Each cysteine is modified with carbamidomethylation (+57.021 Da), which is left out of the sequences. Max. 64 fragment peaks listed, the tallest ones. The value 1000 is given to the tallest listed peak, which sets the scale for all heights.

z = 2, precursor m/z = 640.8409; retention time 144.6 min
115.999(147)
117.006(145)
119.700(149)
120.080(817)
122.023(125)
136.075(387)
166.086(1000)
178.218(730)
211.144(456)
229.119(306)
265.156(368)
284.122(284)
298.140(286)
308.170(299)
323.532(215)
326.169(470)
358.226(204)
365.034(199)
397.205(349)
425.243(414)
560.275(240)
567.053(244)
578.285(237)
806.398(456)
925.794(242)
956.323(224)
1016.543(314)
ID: IDSVYLDPLVF (prob. 99%)
Error: -2.2 ppm | Bond coverage: 5 of 10 | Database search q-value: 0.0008 | Protein match: Gasdermin-E (GSDME, O60443) | Position in protein: 250-260 | Taxon: Homo sapiens | Cleavage: one end was not made by the enzyme | Residues whose order the peaks leave open: I1-D2, S3-Y5, L6-D7, P8-L9
Peak identities: [(120.08, "immonium F"), (136.08, "immonium Y"), (166.09, "y1"), (211.14, "internal PL"), (229.12, "b2"), (265.16, "y2"), (298.14, "b3-H2O"), (425.24, "internal DPLV"), (560.28, "b5-H2O"), (578.29, "b5"), (806.40, "b7"), (1016.54, "b9")]

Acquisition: Sampled organism(s): Homo sapiens. Sample details: material: retinal pigment epithelium, organelle-enriched fraction; clinical group: no AMD (Minnesota Grading System stage 1). enzyme=trypsin. The peptides were measured on Orbitrap Fusion Lumos.